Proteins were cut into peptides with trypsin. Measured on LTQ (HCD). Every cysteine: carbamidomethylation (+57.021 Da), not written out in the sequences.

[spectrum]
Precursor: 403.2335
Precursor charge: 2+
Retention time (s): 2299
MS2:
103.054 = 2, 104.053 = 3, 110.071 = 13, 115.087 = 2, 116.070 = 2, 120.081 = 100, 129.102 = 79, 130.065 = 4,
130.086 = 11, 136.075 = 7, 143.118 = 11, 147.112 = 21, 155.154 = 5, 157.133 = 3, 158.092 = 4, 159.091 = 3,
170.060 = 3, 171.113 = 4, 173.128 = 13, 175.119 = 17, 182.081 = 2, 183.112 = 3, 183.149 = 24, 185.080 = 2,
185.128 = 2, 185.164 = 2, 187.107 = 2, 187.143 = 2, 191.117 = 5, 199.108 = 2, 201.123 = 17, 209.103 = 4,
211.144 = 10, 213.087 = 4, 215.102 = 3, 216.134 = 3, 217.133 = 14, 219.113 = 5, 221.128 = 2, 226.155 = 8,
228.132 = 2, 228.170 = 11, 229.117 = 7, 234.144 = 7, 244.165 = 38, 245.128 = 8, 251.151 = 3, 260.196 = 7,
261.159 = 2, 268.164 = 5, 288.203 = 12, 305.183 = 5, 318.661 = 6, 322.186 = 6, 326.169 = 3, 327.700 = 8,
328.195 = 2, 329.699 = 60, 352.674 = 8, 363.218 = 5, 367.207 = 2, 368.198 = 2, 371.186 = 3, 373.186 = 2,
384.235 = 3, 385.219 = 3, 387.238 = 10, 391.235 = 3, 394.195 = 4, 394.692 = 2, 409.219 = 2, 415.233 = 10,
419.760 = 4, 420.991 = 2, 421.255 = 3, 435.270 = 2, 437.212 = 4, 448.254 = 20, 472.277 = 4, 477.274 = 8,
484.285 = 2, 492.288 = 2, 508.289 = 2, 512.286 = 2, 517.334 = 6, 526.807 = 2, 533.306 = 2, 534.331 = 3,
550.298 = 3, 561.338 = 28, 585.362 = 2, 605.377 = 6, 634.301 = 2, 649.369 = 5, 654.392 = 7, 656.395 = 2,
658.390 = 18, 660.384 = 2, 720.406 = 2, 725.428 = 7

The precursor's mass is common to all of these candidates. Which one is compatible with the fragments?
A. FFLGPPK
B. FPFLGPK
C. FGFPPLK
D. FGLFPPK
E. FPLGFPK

E, sequence FPLGFPK. A count of matched b and y ions gives 4 for A, 6 for B, 4 for C, 4 for D and 9 for E.

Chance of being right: 0.99
Matched peaks: 120.081 Imm-F; 129.102 y1-H2O; 329.699 y6(2+); 244.165 y2; 561.338 y5; 183.149 int PL-CO; 147.112 y1; 448.254 y4; 658.390 y6; 217.133 a2; 143.118 int LG-CO; 130.086 y1-NH3; 415.233 b4; 387.238 a4; 211.144 int PL; 245.128 b2; 226.155 y2-H2O; 268.164 int PLG; 171.113 int LG; 391.235 y3; 512.286 int PLGFP